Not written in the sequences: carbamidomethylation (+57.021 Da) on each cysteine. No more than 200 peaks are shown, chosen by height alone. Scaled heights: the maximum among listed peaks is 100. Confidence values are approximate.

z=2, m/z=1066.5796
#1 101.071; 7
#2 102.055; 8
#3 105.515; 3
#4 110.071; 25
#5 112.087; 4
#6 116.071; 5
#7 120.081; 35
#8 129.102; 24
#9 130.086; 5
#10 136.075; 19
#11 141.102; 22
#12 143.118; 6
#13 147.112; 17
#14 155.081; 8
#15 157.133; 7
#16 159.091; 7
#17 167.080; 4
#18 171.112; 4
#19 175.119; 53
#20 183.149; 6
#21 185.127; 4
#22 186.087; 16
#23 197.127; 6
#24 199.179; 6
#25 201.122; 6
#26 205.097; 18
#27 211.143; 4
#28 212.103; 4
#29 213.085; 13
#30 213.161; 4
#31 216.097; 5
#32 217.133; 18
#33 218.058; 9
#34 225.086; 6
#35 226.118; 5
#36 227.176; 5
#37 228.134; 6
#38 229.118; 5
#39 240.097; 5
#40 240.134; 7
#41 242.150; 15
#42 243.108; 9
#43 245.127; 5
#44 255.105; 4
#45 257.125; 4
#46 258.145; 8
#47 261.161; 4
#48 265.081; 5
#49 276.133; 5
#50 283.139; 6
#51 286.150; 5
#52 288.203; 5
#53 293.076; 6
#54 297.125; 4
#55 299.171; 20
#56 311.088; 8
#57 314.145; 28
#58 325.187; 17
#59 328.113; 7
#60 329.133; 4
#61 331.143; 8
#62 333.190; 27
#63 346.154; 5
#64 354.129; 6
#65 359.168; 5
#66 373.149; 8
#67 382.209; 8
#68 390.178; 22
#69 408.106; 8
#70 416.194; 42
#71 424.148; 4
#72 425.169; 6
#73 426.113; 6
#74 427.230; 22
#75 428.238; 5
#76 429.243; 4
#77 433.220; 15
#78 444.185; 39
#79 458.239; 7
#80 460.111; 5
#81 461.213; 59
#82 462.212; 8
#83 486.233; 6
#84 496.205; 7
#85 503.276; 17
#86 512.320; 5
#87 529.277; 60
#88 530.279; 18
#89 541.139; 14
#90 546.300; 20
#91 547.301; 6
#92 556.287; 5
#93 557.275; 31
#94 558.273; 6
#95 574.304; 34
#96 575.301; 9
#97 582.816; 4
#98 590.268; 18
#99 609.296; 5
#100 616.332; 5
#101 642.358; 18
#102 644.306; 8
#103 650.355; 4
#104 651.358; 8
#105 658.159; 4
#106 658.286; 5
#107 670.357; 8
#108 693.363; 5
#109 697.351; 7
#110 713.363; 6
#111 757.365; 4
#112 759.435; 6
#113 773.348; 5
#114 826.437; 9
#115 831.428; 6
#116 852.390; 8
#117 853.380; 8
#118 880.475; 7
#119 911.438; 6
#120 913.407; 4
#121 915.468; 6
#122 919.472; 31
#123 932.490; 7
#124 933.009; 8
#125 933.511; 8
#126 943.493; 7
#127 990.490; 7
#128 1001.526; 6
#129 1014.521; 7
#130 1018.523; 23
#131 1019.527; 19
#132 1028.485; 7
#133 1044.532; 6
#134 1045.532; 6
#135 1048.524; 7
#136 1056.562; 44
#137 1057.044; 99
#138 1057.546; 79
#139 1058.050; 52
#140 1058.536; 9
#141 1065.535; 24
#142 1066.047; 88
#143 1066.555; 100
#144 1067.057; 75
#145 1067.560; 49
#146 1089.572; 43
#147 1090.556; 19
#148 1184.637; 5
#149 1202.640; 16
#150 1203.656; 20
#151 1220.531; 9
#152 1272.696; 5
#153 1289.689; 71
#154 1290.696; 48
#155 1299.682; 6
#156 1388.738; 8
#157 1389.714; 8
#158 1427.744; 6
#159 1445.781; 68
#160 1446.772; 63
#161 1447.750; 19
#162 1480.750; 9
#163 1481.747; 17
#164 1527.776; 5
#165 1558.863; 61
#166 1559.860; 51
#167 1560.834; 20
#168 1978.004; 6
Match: FGANAILGVSLAVCKAGAVEKG
Estimated probability: 0.99
Modifications: only the fixed ones
Protein's organism: Homo sapiens
Stretches of unproven order: F1-G2, K15-G17, A18-G22
Fragment annotation: 102.055 imm E; 120.081 imm F; 205.097 b2+; 228.134 int(GAV); 243.108 int(GAN); 257.125 int(ANA); 276.133 b3+; 299.171 int(NAI); 314.145 int(GANA); 331.143 int(AVC); 373.149 b4-NH3+; 390.178 b4+; 433.220 a5+; 444.185 b5-NH3+; 461.213 b5+; 462.212 b5+ M+1; 503.276 y5+; 546.300 a6+; 547.301 a6+ M+1; 556.287 b6-H2O+; 557.275 b6-NH3+; 558.273 b6-NH3+ M+1; 574.304 b6+; 670.357 b7-NH3+; 759.435 y8+; 826.437 b9-NH3+; 919.472 y9+; 1018.523 y10+; 1019.527 y10+ M+1; 1089.572 y11+; 1184.637 y12-H2O+; 1202.640 y12+; 1289.689 y13+; 1290.696 y13+ M+1; 1388.738 y14+; 1445.781 y15+; 1446.772 y15+ M+1; 1558.863 y16+; 1559.860 y16+ M+1

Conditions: Organism of origin: Homo sapiens. The sample: run type: fraction series; strain: MHCC97H; material: cells; health: hepatocellular carcinoma; method: Q Exactive, data-dependent LC-MS/MS. Peptide fragmentation: HCD.